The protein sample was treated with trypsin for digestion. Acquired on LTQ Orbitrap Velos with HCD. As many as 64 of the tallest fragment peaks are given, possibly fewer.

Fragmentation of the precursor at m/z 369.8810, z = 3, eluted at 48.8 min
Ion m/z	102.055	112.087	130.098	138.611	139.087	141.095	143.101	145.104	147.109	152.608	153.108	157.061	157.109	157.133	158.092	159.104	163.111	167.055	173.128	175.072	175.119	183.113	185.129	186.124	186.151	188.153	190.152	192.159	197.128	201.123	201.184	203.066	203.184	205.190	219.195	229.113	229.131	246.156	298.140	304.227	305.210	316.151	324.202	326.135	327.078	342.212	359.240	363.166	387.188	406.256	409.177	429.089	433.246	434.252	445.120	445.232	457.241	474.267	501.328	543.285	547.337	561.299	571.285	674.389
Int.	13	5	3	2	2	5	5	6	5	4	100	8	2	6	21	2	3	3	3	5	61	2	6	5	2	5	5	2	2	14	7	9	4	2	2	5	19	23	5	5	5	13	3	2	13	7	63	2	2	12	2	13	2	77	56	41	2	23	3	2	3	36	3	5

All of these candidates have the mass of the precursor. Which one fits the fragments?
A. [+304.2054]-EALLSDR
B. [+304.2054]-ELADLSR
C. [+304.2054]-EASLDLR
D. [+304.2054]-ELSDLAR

[+304.2054]-ELSDLAR, listed as D. Match counts for b and y ions: 3 for A, 5 for B, 3 for C and 8 for D.

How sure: 99%
Interpreted peaks:
175.119 y(1)
246.156 y(2)
359.240 y(3)
474.267 y(4)
561.299 y(5)
674.389 y(6)
434.252 b(1)
547.337 b(2)
157.109 y(1)-H2O
158.092 y(1)-NH3
229.131 y(2)-NH3
342.212 y(3)-NH3
457.241 y(4)-NH3
543.285 y(5)-H2O
406.256 a(1)
157.133 internal LA-CO
173.128 internal LS-CO
175.072 internal SD-CO
183.113 internal LS-H2O
185.129 internal LA
201.123 internal LS
203.066 internal SD
298.140 internal LSD-H2O
316.151 internal LSD
387.188 internal SDLA
102.055 immonium E
112.087 immonium R-NH3
305.210 intact tag